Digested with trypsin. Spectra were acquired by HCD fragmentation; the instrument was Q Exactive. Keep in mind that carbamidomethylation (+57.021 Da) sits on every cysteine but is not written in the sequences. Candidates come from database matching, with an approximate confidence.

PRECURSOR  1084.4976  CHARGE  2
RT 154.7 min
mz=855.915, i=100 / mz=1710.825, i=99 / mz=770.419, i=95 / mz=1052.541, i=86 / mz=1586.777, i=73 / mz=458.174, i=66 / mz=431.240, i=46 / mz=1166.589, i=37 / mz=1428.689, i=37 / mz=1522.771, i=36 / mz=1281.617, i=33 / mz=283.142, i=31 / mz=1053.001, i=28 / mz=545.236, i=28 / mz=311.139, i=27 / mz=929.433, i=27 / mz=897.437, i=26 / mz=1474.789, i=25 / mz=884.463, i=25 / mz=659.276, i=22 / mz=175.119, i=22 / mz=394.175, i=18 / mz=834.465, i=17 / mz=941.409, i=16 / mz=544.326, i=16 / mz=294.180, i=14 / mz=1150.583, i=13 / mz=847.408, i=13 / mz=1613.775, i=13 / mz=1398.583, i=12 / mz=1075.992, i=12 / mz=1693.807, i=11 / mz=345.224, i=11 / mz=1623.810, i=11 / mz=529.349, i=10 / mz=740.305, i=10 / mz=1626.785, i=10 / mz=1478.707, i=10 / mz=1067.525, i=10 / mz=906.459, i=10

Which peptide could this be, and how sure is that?
YFM[Oxidation]PGQFDNPANPEIHFK (prob. 99%)

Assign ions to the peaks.
y2 294.180, y3 431.240, y4 544.326, y6 770.419, y7 884.463, y10 1166.589, y11 1281.617, y12 1428.689, y14 1613.775, y15 1710.825, y15^2+ 855.915, y16^2+ 929.433, b2 311.139, b3 458.174, b6 740.305, b12 1398.583, y15-17 1693.807, y15-17^2+ 847.408, y16-64^2+ 897.437, b3-64 394.175, a2 283.142, p-17^2+ 1075.992, internal PGQFD 545.236, internal PGQFDN 659.276

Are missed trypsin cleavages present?
Missed sites: 0.

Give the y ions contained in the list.
y2, y3, y4, y6, y7, y10, y11, y12, y14, y15 and y16.

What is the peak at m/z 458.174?
m/z 458.174 = b3; the first 3 residues (YFM), charge 1+.